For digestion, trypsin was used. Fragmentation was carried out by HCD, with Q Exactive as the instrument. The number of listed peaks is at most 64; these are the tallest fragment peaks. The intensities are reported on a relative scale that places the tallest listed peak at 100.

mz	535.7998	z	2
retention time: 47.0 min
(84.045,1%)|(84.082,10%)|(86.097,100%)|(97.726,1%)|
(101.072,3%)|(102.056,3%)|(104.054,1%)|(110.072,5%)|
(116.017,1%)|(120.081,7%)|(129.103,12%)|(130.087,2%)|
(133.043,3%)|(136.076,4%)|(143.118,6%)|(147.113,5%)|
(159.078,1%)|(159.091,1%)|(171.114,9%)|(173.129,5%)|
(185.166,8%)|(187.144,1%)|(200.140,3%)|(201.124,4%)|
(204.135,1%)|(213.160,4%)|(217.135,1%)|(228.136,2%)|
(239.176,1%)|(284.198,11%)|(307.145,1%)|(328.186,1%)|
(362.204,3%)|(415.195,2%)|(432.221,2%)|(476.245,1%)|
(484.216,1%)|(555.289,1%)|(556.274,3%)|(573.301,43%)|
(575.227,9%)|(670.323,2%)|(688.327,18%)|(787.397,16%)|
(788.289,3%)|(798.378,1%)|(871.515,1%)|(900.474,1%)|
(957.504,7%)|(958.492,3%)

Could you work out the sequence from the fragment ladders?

Precursor record: m/z 535.7998 | charge 2+ | neutral mass 1069.585 Da.

For the y series, read from the C-terminus and start from water plus a proton (19.018):
y1 147.113: +128.095 = K
y2 204.135: +57.022 = G
y4 362.204: +158.069 = a gap that could be A + S, or G + T
y5 476.245: +114.041 = N
y6 573.301: +97.056 = P
y7 688.327: +115.026 = D
y8 787.397: +99.070 = V
y9 900.474: +113.077 = L/I
y10 957.504: +57.030 = G
Going from the last y ion to the whole peptide (MH+): 113.09 = L/I

In the b series, reading runs from the N-terminus and begins at a proton (1.007):
b2 171.114: +170.107 = a gap that could be A + V, or G + L/I
b3 284.198: +113.084 = L/I

So far the sequence reads LGLVDPN(158.069 Da)GK, with masses in place of the unread parts. L is written for L/I.

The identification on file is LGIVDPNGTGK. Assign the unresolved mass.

158.069 Da is GT, whose residues add up to 158.069.
The whole peptide comes to 1069.577 Da, against 1069.585 measured.

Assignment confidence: confident
Peak annotations:
147.113 → y1
204.135 → y2
362.204 → y4
476.245 → y5
573.301 → y6
688.327 → y7
787.397 → y8
900.474 → y9
957.504 → y10
171.114 → b2
284.198 → b3
129.103 → y1-H2O
130.087 → y1-NH3
555.289 → y6-H2O
556.274 → y6-NH3
670.323 → y7-H2O
143.118 → a2
159.078 → internal GT
185.166 → internal IV-CO
213.160 → internal IV
328.186 → internal IVD
84.082 → imm(K-NH3)
86.097 → imm(L/I)